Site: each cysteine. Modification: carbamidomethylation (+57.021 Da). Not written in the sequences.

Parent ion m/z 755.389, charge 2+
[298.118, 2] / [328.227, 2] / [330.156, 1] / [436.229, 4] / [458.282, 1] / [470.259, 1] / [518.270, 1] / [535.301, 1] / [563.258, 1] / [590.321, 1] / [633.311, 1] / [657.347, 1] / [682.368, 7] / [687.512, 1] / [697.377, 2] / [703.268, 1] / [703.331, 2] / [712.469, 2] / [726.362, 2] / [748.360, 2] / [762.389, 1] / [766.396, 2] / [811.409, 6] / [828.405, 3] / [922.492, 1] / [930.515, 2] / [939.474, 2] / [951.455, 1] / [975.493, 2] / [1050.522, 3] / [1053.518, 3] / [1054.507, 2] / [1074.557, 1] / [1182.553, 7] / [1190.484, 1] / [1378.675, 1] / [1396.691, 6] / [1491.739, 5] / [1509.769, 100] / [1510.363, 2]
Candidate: LK[hydroxyisobutyryl]ENQEFVNFR
Match probability: 0.90
Cleavages seen: 8 of 10; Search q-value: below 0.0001; Protein: Protein NipSnap homolog 2 (Nipsnap2, O55126); Location: 139-149
Labelled peaks:
[298.118, 2] ? / [328.227, 2] b2 / [330.156, 1] ? / [436.229, 4] y3 / [458.282, 1] ? / [470.259, 1] ? / [518.270, 1] y4-NH3 / [535.301, 1] y4 / [563.258, 1] ? / [590.321, 1] ? / [633.311, 1] ? / [657.347, 1] ? / [682.368, 7] y5 / [687.512, 1] ? / [697.377, 2] ? / [703.268, 1] ? / [703.331, 2] ? / [712.469, 2] ? / [726.362, 2] ? / [748.360, 2] ? / [762.389, 1] ? / [766.396, 2] ? / [811.409, 6] y6 / [828.405, 3] b6 / [922.492, 1] ? / [930.515, 2] ? / [939.474, 2] y7 / [951.455, 1] ? / [975.493, 2] b7 / [1050.522, 3] ? / [1053.518, 3] y8 / [1054.507, 2] ? / [1074.557, 1] b8 / [1182.553, 7] y9 / [1190.484, 1] ? / [1378.675, 1] y10-H2O / [1396.691, 6] y10 / [1491.739, 5] ? / [1509.769, 100] prec / [1510.363, 2] ?

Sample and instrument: Sample organism: Mus musculus. The sample: material: kidney. Proteins were subjected to digestion with trypsin. Acquired on timsTOF Pro. Peaks come from MaxQuant's processed lists, in which most multiply charged fragments are given as 1+.